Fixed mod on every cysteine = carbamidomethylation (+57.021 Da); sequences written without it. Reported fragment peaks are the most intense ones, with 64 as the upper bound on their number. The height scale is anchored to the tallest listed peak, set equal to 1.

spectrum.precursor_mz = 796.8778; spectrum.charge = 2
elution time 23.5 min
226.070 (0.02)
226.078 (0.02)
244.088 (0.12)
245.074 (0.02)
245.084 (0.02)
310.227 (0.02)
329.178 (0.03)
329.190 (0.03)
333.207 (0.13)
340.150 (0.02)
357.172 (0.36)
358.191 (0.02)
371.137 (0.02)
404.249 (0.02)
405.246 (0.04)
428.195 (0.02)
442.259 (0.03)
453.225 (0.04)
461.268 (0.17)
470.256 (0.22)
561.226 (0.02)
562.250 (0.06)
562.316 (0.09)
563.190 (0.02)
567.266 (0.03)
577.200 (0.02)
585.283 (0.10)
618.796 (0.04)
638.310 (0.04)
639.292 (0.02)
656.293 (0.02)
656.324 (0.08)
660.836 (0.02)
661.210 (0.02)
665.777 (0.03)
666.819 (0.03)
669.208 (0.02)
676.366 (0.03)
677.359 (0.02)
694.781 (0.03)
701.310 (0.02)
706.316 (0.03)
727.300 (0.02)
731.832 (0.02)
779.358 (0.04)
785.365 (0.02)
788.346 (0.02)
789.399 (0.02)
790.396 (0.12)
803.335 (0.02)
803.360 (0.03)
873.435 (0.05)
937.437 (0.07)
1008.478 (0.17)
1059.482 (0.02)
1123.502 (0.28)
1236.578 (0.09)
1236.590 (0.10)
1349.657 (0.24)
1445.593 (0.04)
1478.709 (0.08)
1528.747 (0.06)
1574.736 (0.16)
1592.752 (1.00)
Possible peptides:
  NELLDAM(ox)NNTGASVK (confidence 99%)
Modifications: oxidation on M7
Molecular formula: C64H109N19O26S
Theoretical neutral mass: 1591.7512 Da
Precursor error: -6.4 ppm
Bond coverage: 12 of 14
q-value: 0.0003
Neutral mass: 1591.741 Da
Specificity: one end was not made by the enzyme
Residues whose order the peaks leave open: S13-K15
Peak labels: 1592.752: p; 357.172: b3; 1123.502: y11; 1349.657: y13; 470.256: b4; 461.268: y5; 1008.478: y10; 333.207: y3; 790.396: y8; 1236.590: y12; 585.283: b5; 562.316: y6; 1478.709: y14; 656.324: b6; 937.437: y9; 562.250: y11++; 873.435: y9-CH4SO; 618.796: y12++; 453.225: b4-NH3; 638.310: b6-H2O; 567.266: b5-H2O; 666.819: y13-NH3++; 676.366: y7; 803.360: b7; 329.178: a3; 226.078: b2-H2O; 785.365: b7-H2O; 404.249: y4; 340.150: b3-NH3; 639.292: b6-NH3

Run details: Digestion was done with trypsin.